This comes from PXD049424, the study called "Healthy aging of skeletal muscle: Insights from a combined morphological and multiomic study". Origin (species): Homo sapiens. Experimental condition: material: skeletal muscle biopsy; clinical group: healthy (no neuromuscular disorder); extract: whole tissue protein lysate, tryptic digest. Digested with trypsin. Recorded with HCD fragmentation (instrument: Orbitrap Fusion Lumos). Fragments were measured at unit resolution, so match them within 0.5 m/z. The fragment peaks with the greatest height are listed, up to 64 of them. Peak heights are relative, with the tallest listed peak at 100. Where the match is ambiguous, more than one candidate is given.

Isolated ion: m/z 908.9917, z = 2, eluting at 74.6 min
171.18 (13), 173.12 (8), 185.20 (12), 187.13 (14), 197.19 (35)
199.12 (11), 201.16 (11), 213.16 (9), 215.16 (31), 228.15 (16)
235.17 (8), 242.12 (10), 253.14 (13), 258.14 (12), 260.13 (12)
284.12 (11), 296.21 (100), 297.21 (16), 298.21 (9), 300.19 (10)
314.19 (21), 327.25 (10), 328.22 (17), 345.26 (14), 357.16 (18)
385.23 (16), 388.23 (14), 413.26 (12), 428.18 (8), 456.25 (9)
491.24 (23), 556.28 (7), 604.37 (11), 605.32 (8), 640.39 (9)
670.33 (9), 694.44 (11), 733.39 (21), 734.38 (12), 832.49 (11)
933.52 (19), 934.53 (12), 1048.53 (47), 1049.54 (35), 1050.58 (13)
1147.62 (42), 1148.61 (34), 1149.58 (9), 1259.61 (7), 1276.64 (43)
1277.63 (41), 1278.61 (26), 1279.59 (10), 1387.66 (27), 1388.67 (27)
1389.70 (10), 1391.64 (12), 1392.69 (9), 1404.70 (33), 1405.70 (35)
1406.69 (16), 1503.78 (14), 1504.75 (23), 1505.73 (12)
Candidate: ITVVQEVDTVEICGALK (firm, 99%)
PTMs: none; Molecular formula: C79H137N19O27S; Theoretical neutral mass: 1815.9652 Da; Error: +2.0 ppm; Matched intensity: 65%; Cleavages seen: 13 of 16; Source protein: Glycerol-3-phosphate dehydrogenase [NAD(+)], cytoplasmic (GPD1, P21695); Taxon: Homo sapiens; Order not shown by the fragments: I1-T2, G14-A15, L16-K17
Peak assignments: a2 187.13, b2-H2O 197.19, b2 215.16, y2-H2O 242.12, y2 260.13, b3-H2O 296.21, b3 314.19, a4 385.23, y4 388.23, b4 413.26, y5 491.24, y6 604.37, b6 670.33, y7 733.39, y7 isotope 734.38, y8 832.49, y9 933.52, y9 isotope 934.53, y10 1048.53, y10 isotope 1049.54, y11 1147.62, y11 isotope 1148.61, y12-NH3 1259.61, y12 1276.64, y12 isotope 1277.63, y13-NH3 1387.66, y13-NH3 isotope 1388.67, y13 1404.70, y13 isotope 1405.70, y14 1503.78